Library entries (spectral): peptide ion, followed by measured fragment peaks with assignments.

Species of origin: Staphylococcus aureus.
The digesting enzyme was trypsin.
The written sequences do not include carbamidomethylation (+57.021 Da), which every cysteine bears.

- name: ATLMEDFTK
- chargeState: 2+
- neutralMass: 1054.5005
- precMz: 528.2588
mass	rel_int	ion
74.061	11	imm. T
83.061	5
84.045	8	imm. E-H2O
84.081	21	imm. K-NH3
86.097	100	imm. L/I
100.076	19
102.055	10	imm. E
104.053	22	imm. M
110.060	5
110.071	7
120.081	53	imm. F
127.087	11
129.102	41	y1-H2O
130.087	6	y1-NH3
134.994	14
136.076	10
145.097	33	a2
147.113	15	y1
155.081	13	b2-H2O
159.076	4
169.133	11
171.113	6
173.092	28	b2
175.119	10
186.124	7
187.090	12
187.144	18	internal TL-CO
197.128	4	internal TL-H2O
215.139	8	internal TL
217.136	17	internal LM-CO
221.128	4	internal FT-CO
235.094	12
244.165	6
245.077	4	internal ED
245.131	7	internal LM
248.160	15	y2
249.100	4
249.124	11	internal FT
251.175	4
261.090	6	internal ME
262.151	4
263.088	4
268.165	18	b3-H2O
277.117	4
302.098	5
307.994	6
312.155	5
376.117	6	internal MED
392.138	5
395.228	9	y3
398.228	12
401.165	4
442.215	4	y7 2+
510.256	11	y4
517.343	7
553.311	4
621.285	5	y5-H2O
639.300	26	y5
664.411	11
681.349	4
770.338	43	y6
793.458	12
883.424	30	y7
924.497	6
Reliability: near certain

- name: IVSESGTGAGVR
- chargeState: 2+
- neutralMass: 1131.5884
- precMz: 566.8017
mass	rel_int	ion
84.045	13	imm. E-H2O
84.081	7
86.097	76	imm. L/I
97.716	10
101.071	27
101.876	5
104.962	5
114.266	4
123.938	4
129.102	21
130.086	8
131.082	8
136.076	60
147.113	14
159.077	7
171.861	4
175.119	7	y1
176.103	7
178.053	5
185.165	79	a2
189.086	4	internal SE-CO
213.160	32	b2
217.082	7	internal SE
227.989	5
233.091	11
240.133	7
254.006	4
257.158	6	y2-NH3
258.145	11
259.140	5
275.170	8
276.166	11
278.112	5
287.134	12
300.191	7	b3
343.680	7	y8-H2O 2+
356.156	8
388.254	7
392.800	5
423.263	5
444.374	4
459.268	6	y5
478.286	5
478.780	11
507.287	6
515.796	7
538.015	29
617.334	16	y7
625.290	11
629.708	5
645.389	11
704.368	39	y8
758.471	13
833.410	16	y9
845.517	20
846.502	9
854.359	15
857.471	6
902.425	6	y10-H2O
905.466	5
920.442	100	y10
951.368	6
1019.505	10	y11
1140.338	5
Reliability: near certain

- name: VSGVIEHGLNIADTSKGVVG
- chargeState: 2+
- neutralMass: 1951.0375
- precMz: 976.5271
mass	rel_int	ion
136.062	44
136.742	17
150.889	12
152.057	37
172.077	11
175.107	16	y2
216.089	13
216.135	29	a3
244.130	15	b3
285.193	13	internal KGV
315.202	21	a4
343.198	46	b4
384.263	27	internal KGVV
456.280	21	b5
459.293	31	y5
465.954	14
471.295	14
473.271	13
546.328	23	y6
588.305	16
647.377	26	y7
659.337	20
694.393	21	a7
722.382	47	b7
762.391	20	y8
811.926	18
812.428	39
830.941	44	b17-H2O 2+
833.446	19	y9
839.943	68	b17 2+
875.480	48
880.969	16	b18-NH3 2+
889.477	100	b18 2+
892.487	40	b9
939.012	26	b19 2+
939.507	43	b19 2+ isotope
959.551	16
967.517	24	prec-H2O 2+
967.996	19	prec-NH3 2+
1006.542	22	b10
1119.621	69	b11
1190.655	35	b12
1204.785	16
1230.665	31	y13
1305.672	71	b13
1367.733	43	y14
1406.722	32	b14
1475.748	35	b15-H2O
1493.775	35	b15
1622.806	18
1623.815	21
Reliability: near certain